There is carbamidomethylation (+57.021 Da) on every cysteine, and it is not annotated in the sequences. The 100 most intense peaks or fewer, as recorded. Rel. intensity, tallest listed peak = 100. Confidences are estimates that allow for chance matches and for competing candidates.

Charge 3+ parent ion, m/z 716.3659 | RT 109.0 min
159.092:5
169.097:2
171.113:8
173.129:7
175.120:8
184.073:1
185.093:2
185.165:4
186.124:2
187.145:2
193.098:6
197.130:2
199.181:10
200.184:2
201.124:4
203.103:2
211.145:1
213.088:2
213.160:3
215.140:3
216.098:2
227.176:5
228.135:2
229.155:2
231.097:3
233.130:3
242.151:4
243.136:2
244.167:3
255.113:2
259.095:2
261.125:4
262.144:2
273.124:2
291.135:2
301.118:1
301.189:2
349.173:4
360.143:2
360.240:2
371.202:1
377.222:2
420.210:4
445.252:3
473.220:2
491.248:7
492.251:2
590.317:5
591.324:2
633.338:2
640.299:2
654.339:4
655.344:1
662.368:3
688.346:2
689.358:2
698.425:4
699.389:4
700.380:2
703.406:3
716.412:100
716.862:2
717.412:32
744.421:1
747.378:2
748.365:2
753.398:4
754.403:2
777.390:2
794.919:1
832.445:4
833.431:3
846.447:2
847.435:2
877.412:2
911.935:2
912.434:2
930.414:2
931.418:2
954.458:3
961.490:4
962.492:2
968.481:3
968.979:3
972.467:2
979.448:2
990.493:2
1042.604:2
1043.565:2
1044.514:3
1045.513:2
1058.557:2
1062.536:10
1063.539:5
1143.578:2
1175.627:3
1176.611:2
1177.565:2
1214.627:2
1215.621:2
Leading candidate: VAAAEESINSITEELVAASDK
Confidence: 0.99
Mods: none
Formula: C90H151N23O37
Calculated monoisotopic mass: 2146.0641 Da
Error: +5.5 ppm
Matched intensity: 19%
Bond coverage: 12 of 20
Source protein: Laminin subunit gamma-1 (A0A8R2ALQ3)
Residues: 1413-1433
Fragment annotation:
b2	171.11
b3	242.15
y2	262.14
y3	349.17
internal-TEE	360.14
y4	420.21
y5	491.25
y5 13C	492.25
y6	590.32
y6 13C	591.32
b7-18	640.30
y7	703.41
y8	832.45
b10-18	954.46
y9	961.49
y9 13C	962.49
b10	972.47
y10	1062.54
y10 13C	1063.54
y11	1175.63

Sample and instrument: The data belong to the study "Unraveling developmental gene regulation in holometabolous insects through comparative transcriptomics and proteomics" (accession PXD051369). organism=Bombyx mori. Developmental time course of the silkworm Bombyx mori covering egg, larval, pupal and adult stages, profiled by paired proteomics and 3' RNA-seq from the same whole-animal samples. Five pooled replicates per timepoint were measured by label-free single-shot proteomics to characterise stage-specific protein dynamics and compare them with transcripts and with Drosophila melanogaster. Sample conditions: material: whole animal; time: pupa, day 3 post-pupation; stage: pupa. Proteins were subjected to digestion with trypsin. Instrument: Orbitrap Exploris 480; fragmentation: HCD.